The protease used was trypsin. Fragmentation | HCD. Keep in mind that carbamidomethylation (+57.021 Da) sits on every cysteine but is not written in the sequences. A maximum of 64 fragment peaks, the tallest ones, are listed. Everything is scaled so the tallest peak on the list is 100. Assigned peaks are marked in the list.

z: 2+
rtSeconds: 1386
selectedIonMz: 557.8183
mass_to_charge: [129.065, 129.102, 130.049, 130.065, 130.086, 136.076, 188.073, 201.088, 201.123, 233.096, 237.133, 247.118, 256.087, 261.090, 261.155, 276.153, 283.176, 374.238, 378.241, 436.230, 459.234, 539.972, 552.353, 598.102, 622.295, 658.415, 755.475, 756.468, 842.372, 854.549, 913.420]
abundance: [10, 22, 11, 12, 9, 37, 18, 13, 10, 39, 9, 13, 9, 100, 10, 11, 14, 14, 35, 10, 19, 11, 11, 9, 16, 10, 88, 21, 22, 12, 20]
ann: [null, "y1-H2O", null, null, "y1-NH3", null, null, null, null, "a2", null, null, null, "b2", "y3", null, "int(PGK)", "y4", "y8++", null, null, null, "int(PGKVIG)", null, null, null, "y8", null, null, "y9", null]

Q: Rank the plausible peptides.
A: MEVPGKVIGGK (almost certain, 99%)